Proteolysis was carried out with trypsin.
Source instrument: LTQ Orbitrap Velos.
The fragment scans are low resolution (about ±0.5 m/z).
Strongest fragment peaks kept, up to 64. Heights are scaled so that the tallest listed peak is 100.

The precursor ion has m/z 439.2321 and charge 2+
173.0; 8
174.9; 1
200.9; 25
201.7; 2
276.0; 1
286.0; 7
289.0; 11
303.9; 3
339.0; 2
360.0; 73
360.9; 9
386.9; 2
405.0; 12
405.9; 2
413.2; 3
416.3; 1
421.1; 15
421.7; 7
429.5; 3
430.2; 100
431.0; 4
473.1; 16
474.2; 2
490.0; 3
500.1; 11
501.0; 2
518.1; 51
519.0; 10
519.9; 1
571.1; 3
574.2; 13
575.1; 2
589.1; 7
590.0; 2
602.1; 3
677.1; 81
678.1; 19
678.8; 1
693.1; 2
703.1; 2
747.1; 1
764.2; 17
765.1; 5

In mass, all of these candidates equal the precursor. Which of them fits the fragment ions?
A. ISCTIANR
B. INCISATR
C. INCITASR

It is A, ISCTIANR.

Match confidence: secure, 99%
Fragment assignments:
ion	m/z
parent-H2O²⁺	430.2
y6	677.1
y3	360.0
b5	518.1
b2	200.9
y6 iso1	678.1
y7	764.2
y4	473.1
y5	574.2
b4	405.0
b5-H2O	500.1
y2	289.0
b5 iso1	519.0
y3 iso1	360.9
a2	173.0
b6	589.1
b3-H2O	286.0
y7 iso1	765.1
b3	303.9
b6-H2O	571.1
a5	490.0
b5-H2O iso1	501.0
b4-H2O	386.9
y4 iso1	474.2
b6 iso1	590.0
b4 iso1	405.9
y5 iso1	575.1
y1	174.9
a3	276.0